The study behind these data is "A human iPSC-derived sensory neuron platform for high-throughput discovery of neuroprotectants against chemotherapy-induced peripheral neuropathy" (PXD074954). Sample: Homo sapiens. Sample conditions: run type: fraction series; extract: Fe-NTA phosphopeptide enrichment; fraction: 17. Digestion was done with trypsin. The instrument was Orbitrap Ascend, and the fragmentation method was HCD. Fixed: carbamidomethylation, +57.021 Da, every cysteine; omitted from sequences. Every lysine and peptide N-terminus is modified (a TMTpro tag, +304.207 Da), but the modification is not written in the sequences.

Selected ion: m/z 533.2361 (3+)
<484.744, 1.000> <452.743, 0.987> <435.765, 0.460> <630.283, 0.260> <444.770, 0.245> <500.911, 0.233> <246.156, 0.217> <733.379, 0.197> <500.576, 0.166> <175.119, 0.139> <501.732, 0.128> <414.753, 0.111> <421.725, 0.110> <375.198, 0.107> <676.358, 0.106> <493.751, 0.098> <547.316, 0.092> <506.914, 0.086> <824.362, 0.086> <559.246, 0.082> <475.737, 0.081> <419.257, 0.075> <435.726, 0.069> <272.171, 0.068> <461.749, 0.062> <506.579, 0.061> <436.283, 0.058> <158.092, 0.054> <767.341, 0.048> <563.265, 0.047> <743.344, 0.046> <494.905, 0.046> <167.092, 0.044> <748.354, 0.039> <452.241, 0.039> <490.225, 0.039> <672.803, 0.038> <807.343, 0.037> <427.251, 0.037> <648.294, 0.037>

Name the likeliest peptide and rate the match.
NQEGHAS(+79.97)DEAR, probability 0.99

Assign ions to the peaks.
y1-NH3 (158.092); y1 (175.119); y2 (246.156); y3 (375.198); b1 (419.257); b5²⁺ (435.726); y4 (490.225); precursor-H3PO4³⁺ (500.576); precursor-H3PO4³⁺ iso1 (500.911); b2 (547.316); y5-H3PO4 (559.246); b8-H3PO4²⁺ (563.265); y6-H3PO4 (630.283); b3 (676.358); b4 (733.379); y7-H3PO4 (767.341); y8-H3PO4 (824.362)

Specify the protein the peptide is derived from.
NFX1-type zinc finger-containing protein 1 (ZNFX1, Q9P2E3), residues 83 to 93.

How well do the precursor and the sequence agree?
From the calculated m/z, 533.2357, an error of +0.7 ppm follows.